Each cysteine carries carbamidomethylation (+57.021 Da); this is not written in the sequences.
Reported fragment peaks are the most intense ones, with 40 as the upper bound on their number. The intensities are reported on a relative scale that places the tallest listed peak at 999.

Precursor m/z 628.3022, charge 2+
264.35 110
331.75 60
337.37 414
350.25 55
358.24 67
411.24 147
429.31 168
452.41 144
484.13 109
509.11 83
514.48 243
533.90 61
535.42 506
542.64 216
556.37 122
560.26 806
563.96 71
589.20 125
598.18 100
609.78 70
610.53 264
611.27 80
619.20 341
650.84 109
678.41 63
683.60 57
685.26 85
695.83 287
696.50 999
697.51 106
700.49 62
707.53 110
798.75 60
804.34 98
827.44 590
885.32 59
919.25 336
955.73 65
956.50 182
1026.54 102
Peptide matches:
1) ADIEMPFDPSK[Label:13C(6)] (99%)
Modified residues: a heavy SILAC label on K11
Calculated mass: 1254.5898 Da
Precursor mass error: +0.1 ppm
Intensity explained: 63%
Backbone bonds with an ion: 6 of 10
Precursor neutral mass: 1254.590 Da
Fragment annotation: 696.50 y6; 560.26 b5; 827.44 y7; 535.42 y9++; 337.37 y3; 619.20 parent-H2O++; 919.25 b8; 956.50 y8; 429.31 b4; 411.24 b4-H2O; 452.41 y4; 697.51 y6 isotope; 804.34 b7; 678.41 y6-H2O

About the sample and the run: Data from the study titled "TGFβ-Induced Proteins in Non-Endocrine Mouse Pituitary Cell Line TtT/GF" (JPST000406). This one is from Mus musculus. The sample: strain: TtT/GF; material: cultured cells; silac mix: vehicle (light) and SB431542 TGFβ receptor I inhibitor (heavy); fraction: fraction 1. Digested with trypsin. MS/MS acquired on LTQ Orbitrap. Low-resolution MS/MS; allow 0.5 m/z on fragment masses.